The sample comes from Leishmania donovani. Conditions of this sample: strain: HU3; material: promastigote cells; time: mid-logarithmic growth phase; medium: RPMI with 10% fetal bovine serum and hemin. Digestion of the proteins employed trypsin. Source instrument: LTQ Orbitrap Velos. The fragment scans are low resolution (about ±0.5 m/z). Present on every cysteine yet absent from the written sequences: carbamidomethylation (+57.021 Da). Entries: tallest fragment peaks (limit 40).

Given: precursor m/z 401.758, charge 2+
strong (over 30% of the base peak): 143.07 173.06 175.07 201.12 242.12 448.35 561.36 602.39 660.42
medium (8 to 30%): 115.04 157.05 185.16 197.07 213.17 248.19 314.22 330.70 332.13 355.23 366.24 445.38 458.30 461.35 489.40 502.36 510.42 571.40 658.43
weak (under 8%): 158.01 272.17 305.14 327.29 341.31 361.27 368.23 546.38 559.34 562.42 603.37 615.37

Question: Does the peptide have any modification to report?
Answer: None.

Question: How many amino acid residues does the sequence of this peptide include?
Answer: 8 residues long.

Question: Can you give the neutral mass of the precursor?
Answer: Neutral mass: 801.501 Da; formula: (m/z − 1.00728) × 2.

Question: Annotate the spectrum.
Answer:
248.19,y2
361.27,y3
448.35,y4
561.36,y5
660.42,y6
330.70,y6++
366.24,y7++
143.07,b2
242.12,b3
355.23,b4
272.17,y5-H2O++
115.04,a2
327.29,a4
562.42,y5 isotope

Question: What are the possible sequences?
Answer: AAVISLTK (prob. 99%)

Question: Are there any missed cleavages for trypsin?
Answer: Zero missed sites.

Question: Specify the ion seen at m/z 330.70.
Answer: It is y6++ at m/z 330.70: the last 6 residues (VISLTK), charge 2+.